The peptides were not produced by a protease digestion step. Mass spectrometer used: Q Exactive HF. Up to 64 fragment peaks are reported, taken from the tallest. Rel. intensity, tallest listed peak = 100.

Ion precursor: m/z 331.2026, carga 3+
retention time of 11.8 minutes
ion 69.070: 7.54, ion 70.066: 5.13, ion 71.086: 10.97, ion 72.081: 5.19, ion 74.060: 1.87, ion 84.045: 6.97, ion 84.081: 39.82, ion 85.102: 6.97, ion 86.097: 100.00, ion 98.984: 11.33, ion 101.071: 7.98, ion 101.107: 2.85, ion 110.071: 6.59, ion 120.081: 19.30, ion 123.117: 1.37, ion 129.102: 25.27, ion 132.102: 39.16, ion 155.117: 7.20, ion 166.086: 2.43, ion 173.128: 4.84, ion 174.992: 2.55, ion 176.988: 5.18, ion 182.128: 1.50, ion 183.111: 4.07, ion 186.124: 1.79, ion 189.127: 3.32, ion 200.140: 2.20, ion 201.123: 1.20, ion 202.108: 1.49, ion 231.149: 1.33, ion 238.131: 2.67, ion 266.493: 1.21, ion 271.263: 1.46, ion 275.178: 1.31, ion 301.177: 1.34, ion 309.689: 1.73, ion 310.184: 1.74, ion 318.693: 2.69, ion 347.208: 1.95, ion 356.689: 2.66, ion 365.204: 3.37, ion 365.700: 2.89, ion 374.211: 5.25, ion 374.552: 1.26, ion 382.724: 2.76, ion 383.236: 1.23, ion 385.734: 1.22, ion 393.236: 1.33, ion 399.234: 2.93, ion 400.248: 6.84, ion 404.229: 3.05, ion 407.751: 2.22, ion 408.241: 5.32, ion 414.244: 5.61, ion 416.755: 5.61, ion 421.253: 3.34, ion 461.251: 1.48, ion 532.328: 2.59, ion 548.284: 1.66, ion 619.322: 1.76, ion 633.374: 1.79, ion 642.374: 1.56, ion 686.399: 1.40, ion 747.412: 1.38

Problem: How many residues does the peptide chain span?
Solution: Number of residues: 9.

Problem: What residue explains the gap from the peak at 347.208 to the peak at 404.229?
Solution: The gap comes to 57.021. The residue that fits is glycine (G), residue mass 57.021.

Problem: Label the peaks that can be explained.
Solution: 84.045 imm. Q-NH3, 84.081 imm. K-NH3, 86.097 imm. L/I, 101.071 imm. Q, 101.107 a1, 120.081 imm. F, 132.102 y1, 173.128 internal SI-CO, 182.128 b2-H2O, 183.111 b2-NH3, 186.124 internal GK, 200.140 b2, 201.123 internal SI, 347.208 b3, 365.204 b7-H2O++, 365.700 b7-NH3++, 374.211 b7++, 404.229 b4, 461.251 internal FGKQ, 532.328 b5, 642.374 b6-H2O, 747.412 b7

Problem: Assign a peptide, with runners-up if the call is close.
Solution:
1. KAFGKQSIL, secure

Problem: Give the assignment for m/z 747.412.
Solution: The ion b7 accounts for m/z 747.412: the first 7 residues (KAFGKQS), charge 1+.